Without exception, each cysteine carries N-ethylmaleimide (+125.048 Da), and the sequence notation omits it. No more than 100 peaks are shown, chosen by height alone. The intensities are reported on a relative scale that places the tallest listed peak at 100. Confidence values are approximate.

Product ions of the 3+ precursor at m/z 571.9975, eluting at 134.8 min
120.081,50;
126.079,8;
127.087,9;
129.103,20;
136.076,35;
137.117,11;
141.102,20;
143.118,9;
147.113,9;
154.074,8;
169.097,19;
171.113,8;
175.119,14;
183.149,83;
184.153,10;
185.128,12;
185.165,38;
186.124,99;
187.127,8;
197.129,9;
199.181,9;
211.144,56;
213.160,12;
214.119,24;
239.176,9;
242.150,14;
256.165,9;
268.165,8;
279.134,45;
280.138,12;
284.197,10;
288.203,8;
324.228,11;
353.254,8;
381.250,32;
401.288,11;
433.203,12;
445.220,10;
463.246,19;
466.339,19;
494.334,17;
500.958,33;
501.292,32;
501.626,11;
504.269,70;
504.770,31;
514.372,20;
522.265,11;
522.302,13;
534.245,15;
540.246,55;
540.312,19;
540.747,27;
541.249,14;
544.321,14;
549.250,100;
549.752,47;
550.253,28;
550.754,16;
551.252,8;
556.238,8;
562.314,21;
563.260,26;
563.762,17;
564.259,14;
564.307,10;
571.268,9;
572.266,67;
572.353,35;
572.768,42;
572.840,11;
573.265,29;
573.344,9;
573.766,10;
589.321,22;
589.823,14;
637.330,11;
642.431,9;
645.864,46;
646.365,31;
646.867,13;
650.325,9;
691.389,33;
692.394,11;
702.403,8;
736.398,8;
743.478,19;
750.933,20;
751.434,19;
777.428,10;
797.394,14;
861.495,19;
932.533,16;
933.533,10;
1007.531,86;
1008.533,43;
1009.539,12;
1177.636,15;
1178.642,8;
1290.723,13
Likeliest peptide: NVPILGLPLFQHEAR[+10.0083] (99%)
Error: +6.1 ppm; Explained intensity: 38%; Order not shown by the fragments: N1-V2, G6-L7, P8-L9, H12-E13
Ions assigned: {"120.081": "Imm-F", "185.128": "y1", "186.124": "a2", "187.127": "a2 iso1", "214.119": "b2", "256.165": "y2", "268.165": "internal GLP", "284.197": "internal ILG", "324.228": "internal PIL", "381.250": "internal PILG", "494.334": "internal PILGL", "500.958": "y13^3+", "501.292": "y13^3+ iso1", "501.626": "y13^3+ iso2", "504.269": "y8^2+", "504.770": "y8^2+ iso1", "522.265": "y4", "589.321": "y10^2+", "589.823": "y10^2+ iso1", "645.864": "y11^2+", "646.365": "y11^2+ iso1", "646.867": "y11^2+ iso2", "650.325": "y5", "702.403": "y12^2+", "750.933": "y13^2+", "751.434": "y13^2+ iso1", "797.394": "y6", "1007.531": "y8", "1008.533": "y8 iso1", "1009.539": "y8 iso2", "1177.636": "y10", "1178.642": "y10 iso1", "1290.723": "y11"}

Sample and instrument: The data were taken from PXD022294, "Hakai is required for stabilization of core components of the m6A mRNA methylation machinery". Sample source (organism): Drosophila melanogaster. Experimental condition: strain: S2R+; material: cells; silac mix: Hakai knockdown (heavy) vs lacZ control knockdown (light), forward. Proteolysis: trypsin. Instrument: Q Exactive Plus, HCD.